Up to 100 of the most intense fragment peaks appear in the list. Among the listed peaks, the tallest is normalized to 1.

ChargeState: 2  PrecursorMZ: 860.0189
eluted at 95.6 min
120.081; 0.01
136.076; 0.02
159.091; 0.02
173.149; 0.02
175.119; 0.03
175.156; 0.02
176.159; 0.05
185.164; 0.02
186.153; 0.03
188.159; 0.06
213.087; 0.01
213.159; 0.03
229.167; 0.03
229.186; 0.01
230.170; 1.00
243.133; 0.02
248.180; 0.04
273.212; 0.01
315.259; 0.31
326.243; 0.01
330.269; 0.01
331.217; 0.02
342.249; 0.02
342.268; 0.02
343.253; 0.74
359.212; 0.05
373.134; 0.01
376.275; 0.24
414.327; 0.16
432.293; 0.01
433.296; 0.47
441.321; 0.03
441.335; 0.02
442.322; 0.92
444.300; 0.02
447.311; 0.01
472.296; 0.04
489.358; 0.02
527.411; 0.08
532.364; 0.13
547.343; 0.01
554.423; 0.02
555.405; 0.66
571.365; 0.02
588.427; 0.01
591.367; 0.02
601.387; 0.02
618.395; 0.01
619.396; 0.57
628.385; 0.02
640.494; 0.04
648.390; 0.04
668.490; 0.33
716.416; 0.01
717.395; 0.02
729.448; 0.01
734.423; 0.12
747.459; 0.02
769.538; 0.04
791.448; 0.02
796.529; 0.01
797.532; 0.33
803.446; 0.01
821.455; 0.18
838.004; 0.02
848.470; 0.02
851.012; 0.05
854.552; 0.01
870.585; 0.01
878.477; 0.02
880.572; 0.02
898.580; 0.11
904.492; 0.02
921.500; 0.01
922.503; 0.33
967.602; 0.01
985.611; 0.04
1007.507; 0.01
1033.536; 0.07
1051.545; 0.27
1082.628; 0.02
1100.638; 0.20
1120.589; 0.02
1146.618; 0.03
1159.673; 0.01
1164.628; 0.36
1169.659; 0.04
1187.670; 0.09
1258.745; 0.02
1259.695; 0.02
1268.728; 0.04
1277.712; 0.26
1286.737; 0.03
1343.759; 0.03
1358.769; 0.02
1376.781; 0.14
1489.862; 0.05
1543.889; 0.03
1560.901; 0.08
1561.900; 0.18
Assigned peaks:
* 376.275 = y1
* 433.296 = y2
* 532.364 = y3
* 619.396 = y4
* 734.423 = y5
* 821.455 = y6
* 922.503 = y7
* 1051.545 = y8
* 1164.628 = y9
* 1277.712 = y10
* 1376.781 = y11
* 343.253 = b1
* 442.322 = b2
* 555.405 = b3
* 668.490 = b4
* 797.532 = b5
* 898.580 = b6
* 985.611 = b7
* 1100.638 = b8
* 1187.670 = b9
* 1286.737 = b10
* 1343.759 = b11
* 601.387 = y4-H2O
* 716.416 = y5-H2O
* 717.395 = y5-NH3
* 803.446 = y6-H2O
* 904.492 = y7-H2O
* 1033.536 = y8-H2O
* 1146.618 = y9-H2O
* 1259.695 = y10-H2O
* 1358.769 = y11-H2O
* 880.572 = b6-H2O
* 967.602 = b7-H2O
* 1082.628 = b8-H2O
* 1169.659 = b9-H2O
* 1268.728 = b10-H2O
* 315.259 = a1
* 414.327 = a2
* 527.411 = a3
* 640.494 = a4
* 769.538 = a5
* 870.585 = a6
* 1159.673 = a9
* 1258.745 = a10
* 851.012 = p-H2O^2
* 185.164 = internal-VI-CO
* 213.159 = internal-VI
* 243.133 = internal-LE
* 326.243 = internal-VIL
* 230.170 = intact tag
Candidate: (tmt)-LVILETSDSVGK(tmt)
Assignment confidence: high
Close rivals: none
Monoisotopic mass: 1718.0231 Da
Error: +0.1 ppm
Explained intensity: 87%
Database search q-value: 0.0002
From protein: Glucosamine-6-phosphate deaminase (Gnpda, Q9VMP9)
Protein positions: 3-14
Protein's organism: Drosophila melanogaster

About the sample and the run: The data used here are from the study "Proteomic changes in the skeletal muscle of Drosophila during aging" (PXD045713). Sample organism: Drosophila melanogaster. Experimental condition: run type: fraction series; strain: w1118; material: thorax (skeletal muscle), male; mixed conditions: age 1 week and 8 weeks; fraction: 2. The enzyme used for digestion was trypsin. MS/MS on Orbitrap Fusion, fragmentation by HCD.